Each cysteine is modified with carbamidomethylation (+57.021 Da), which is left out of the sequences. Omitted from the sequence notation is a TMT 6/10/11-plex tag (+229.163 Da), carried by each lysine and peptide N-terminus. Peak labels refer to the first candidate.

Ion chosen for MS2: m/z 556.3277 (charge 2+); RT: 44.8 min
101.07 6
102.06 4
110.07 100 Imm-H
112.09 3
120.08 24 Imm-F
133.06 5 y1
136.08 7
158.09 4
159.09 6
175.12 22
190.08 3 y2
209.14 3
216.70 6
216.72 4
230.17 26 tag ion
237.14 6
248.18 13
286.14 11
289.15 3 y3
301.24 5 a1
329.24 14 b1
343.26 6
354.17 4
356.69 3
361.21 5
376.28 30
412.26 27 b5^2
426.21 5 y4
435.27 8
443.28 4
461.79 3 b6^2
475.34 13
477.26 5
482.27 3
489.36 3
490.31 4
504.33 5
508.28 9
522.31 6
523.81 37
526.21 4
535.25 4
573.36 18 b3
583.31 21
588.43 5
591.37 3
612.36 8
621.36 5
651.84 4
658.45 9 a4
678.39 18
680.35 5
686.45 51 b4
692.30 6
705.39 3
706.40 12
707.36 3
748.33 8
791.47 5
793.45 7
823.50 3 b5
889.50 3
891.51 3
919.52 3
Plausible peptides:
1. VPFIHVGN - high, 95%
Modifications: only the fixed ones
Mass error: +1.8 ppm
Matched intensity: 45%
Bond coverage: 6 of 7
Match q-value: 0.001
From protein: Metaxin 2 (Mtx2, A0A8I5ZX94)
Protein positions: 72-79
Measured neutral mass: 1110.641 Da
Termini: one end was not made by the enzyme

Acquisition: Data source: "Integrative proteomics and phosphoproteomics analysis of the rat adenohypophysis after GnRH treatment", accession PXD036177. Derived from Rattus norvegicus. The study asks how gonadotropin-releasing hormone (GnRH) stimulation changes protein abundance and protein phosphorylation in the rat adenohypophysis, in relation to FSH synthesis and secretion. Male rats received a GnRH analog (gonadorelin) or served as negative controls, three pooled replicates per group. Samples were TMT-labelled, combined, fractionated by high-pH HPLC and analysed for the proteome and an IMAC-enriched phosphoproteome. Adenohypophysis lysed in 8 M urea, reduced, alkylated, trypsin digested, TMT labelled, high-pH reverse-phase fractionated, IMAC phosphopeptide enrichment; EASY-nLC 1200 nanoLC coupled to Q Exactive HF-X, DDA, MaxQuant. Conditions of this sample: material: adenohypophysis; multiplexed conditions: negative control and GnRH (gonadorelin) treated. Digestion protease: trypsin. Ion dissociation was performed by HCD.